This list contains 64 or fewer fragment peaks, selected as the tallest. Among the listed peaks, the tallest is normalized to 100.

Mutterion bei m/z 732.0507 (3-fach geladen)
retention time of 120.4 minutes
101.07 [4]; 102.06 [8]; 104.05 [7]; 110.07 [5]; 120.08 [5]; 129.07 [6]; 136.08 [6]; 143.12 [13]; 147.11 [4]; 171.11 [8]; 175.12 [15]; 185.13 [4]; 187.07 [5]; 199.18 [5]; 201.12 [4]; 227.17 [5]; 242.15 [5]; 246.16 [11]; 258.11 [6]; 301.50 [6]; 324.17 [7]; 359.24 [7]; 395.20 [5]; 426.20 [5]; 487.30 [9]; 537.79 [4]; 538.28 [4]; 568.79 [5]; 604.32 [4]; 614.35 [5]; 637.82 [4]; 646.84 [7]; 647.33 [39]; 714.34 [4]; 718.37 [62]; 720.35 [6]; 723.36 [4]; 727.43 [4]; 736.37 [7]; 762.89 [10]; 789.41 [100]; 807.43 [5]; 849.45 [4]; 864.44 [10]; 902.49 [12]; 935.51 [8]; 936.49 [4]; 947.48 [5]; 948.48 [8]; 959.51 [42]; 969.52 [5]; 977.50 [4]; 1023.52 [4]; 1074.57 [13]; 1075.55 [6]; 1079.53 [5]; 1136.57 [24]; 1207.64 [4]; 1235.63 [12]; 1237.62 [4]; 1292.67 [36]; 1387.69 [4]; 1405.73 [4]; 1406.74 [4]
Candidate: AGESVLIHGASGGVGIAAC(cam)QIAR
Confidence: 0.99
Other candidates: none found
Precursor error: -1.0 ppm | Explained intensity: 77% | Bonds covered: 15 of 22 | Measured neutral mass: 2193.130 Da | Residues the ladder does not order: A1-G2, S4-I7, G9-A10, S11-G13
Matched peaks:
- 101.07: a(2)
- 102.06: E immonium
- 110.07: H immonium
- 129.07: b(2)
- 143.12: internal-GI-CO
- 171.11: internal-GI
- 175.12: y(1)
- 185.13: internal-IA
- 187.07: internal-GE
- 199.18: internal-LI-CO
- 227.17: internal-LI
- 242.15: internal-QI
- 246.16: y(2)
- 258.11: b(3)
- 324.17: y(5)^2
- 359.24: y(3)
- 395.20: y(7)^2
- 426.20: b(5)-H2O
- 487.30: y(4)
- 568.79: b(13)^2
- 637.82: b(15)-H2O^2
- 646.84: b(15)^2
- 647.33: y(5)
- 718.37: y(6)
- 762.89: y(16)^2
- 789.41: y(7)
- 807.43: b(8)
- 902.49: y(8)
- 935.51: b(10)
- 959.51: y(9)
- 1136.57: b(13)
- 1207.64: a(14)
- 1235.63: b(14)
- 1292.67: b(15)
- 1405.73: b(16)
- 1406.74: b(16)+i

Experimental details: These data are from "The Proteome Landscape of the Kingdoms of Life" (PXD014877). Sample conditions: organism: Gallus gallus; fraction: high-pH fraction 7. Proteolytic enzyme: trypsin. MS2 spectra: HCD, acquired on Q Exactive.